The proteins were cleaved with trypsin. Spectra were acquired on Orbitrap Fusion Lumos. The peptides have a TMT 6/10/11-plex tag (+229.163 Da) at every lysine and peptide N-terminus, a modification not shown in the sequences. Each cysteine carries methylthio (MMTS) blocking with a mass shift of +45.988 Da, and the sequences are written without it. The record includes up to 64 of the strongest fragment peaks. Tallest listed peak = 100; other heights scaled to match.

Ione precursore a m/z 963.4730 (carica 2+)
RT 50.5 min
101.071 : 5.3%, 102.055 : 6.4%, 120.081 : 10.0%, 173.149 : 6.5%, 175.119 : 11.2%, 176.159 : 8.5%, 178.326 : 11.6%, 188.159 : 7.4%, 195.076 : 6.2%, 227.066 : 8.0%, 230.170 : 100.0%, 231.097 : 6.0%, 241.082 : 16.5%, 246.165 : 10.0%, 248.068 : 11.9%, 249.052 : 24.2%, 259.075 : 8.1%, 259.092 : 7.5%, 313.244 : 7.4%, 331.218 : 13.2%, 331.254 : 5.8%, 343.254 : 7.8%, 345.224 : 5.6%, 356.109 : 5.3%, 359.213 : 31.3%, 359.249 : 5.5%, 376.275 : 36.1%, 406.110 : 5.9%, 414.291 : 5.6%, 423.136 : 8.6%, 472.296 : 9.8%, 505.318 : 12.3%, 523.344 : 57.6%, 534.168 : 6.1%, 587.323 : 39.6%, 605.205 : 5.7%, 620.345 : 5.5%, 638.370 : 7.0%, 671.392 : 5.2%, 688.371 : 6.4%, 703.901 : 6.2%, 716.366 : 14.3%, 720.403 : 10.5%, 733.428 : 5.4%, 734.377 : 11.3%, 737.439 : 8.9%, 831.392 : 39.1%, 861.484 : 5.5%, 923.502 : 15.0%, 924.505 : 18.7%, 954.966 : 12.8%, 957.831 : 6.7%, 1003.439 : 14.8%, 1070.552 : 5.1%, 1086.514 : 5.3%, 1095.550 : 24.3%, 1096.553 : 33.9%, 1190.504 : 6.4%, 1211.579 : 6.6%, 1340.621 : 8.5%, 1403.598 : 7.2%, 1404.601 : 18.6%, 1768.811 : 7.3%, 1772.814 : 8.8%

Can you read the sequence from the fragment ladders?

A precursor at m/z 963.4730 with charge 2+ means a neutral mass of 1924.931 Da.

y ladder (C-terminus first), start = water + proton (19.018):
y1 376.275: +357.257 = K(+229.16)
y2 523.344: +147.069 = F
y3 638.370: +115.026 = D
y4 737.439: +99.069 = V
y? 923.502: +186.063 = a gap that could be W, or A + D, or E + G
y? 1095.550: +172.048 = a gap that could be D + G
From the last y ion up to MH+: 830.39 = residues not identified by this step

Starting from a proton (1.007), the b series reads from the N-terminus:
b1 359.213: +358.206 = E with the terminal +229.16
b2 472.296: +113.083 = L/I
b3 587.323: +115.027 = D
b4 716.366: +129.043 = E
b5 831.392: +115.026 = perhaps D
b7 1003.439: +172.047 = a gap that could be D + G
b? 1403.598: +400.159 = residues not identified by this step
Between the last b ion and the whole peptide (MH+ - H2O): 504.33 = a gap that could be F + K(+229.16)

What the steps support is ELDE[115.026 Da][172.047 Da][186.063 Da]VDFK; they leave the rest open. Leu and Ile weigh the same, so both are written L.

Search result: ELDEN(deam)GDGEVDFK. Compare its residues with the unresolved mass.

N(deam) weighs 115.027, for the gap of 115.026.
GD weighs 172.048, for the gap of 172.047.
GE weighs 186.064, for the gap of 186.063.
The peptide's calculated mass is 1924.931 Da.

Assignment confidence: near certain
Peak identities: immonium E 102.055, immonium F 120.081, tag ion 230.170, a1 331.218, b1 359.213, y1-NH3 359.249, y1 376.275, b2 472.296, y2 523.344, b3 587.323, y3 638.370, a4 688.371, b4 716.366, y4 737.439, b5 831.392, y6 923.502, precursor-NH3++ 954.966, b7 1003.439, y8 1095.550, b11 1403.598